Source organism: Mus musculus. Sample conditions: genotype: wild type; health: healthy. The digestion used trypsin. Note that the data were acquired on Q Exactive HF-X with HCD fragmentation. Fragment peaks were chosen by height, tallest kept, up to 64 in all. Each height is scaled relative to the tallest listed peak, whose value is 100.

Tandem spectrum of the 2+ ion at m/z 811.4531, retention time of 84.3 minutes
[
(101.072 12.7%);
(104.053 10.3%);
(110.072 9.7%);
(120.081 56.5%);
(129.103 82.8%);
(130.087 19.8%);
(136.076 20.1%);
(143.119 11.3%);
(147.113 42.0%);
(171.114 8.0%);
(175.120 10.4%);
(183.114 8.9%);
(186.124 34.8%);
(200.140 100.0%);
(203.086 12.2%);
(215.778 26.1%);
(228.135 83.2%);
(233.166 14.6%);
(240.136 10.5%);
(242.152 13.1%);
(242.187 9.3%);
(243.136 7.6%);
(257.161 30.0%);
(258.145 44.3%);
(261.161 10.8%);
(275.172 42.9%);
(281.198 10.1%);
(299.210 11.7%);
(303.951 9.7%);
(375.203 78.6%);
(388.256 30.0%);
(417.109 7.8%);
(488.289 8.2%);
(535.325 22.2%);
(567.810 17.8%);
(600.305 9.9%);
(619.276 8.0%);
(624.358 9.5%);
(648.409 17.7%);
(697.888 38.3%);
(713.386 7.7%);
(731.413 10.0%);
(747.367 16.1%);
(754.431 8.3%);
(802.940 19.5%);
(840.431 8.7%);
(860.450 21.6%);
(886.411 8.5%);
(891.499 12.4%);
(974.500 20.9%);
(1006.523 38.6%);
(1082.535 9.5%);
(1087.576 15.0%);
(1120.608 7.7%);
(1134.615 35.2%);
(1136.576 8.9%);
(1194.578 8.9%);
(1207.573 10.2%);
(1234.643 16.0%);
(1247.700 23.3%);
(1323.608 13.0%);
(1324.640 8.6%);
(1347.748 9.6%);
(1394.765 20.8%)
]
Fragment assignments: y1 (147.113); y2 (275.172); y3 (388.256); y4 (535.325); y5 (648.409); y7 (891.499); y8 (1006.523); y9 (1134.615); y9^2+ (567.810); y10 (1247.700); y10^2+ (624.358); y11 (1394.765); y11^2+ (697.888); y12^2+ (754.431); b2 (228.135); b3 (375.203); b4 (488.289); b6 (731.413); b8 (974.500); b9 (1087.576); b10 (1234.643); y1-18 (129.103); y1-17 (130.087); y2-18 (257.161); y2-17 (258.145); a2 (200.140); precursor-17^2+ (802.940); int IF-28 (233.166); int IQ (242.152); int LK (242.187); int IF (261.161); Imm-Q (101.072); Imm-F (120.081)
Call: NIFLKDQDIFIQK (prob. 0.99)
Mods: none
Explained intensity: 73%
Cleavages seen: 11 of 12
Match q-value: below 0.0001
Source protein: Biliverdin reductase A (Blvra, Q9CY64)
Protein positions: 248-260
Organism: Mus musculus